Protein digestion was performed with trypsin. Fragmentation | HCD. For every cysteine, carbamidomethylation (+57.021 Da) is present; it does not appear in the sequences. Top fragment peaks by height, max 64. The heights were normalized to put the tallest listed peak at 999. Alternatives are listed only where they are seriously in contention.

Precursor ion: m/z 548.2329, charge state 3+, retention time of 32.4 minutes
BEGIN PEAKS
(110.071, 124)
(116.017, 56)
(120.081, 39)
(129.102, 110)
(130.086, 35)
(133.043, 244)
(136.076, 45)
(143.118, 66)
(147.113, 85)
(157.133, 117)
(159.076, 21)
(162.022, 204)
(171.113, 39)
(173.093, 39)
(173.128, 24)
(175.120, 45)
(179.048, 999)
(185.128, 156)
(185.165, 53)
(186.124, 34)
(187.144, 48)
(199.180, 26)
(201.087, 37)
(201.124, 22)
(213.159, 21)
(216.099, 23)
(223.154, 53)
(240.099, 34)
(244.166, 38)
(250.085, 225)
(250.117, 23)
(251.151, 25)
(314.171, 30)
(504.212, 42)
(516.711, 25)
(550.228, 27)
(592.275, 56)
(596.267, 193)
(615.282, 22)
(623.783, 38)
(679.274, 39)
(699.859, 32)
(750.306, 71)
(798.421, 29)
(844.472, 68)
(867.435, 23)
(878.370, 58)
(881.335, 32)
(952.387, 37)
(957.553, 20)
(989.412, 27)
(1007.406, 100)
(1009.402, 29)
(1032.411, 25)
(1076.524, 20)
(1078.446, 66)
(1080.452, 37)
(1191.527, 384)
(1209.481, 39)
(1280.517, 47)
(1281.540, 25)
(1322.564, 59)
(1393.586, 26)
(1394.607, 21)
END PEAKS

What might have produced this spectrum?
LAEQAERYDDMAAC, probability 99%

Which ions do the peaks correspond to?
m/z 133.043: imm C(cam)
m/z 136.076: imm Y
m/z 157.133: a2
m/z 173.093: internal-AE-CO
m/z 179.048: y1
m/z 185.128: b2
m/z 201.087: internal-AE
m/z 250.085: y2
m/z 314.171: b3
m/z 550.228: internal-RYDD
m/z 596.267: b10++
m/z 1191.527: b10
m/z 1322.564: b11

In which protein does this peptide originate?
14-3-3 protein zeta/delta (YWHAZ, P63104, Homo sapiens), residues 12 to 25; number of other genes with the same peptide: 2.

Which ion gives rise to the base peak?
The annotation at m/z 179.048 is y1, which stands for the last residue (C), charge 1+.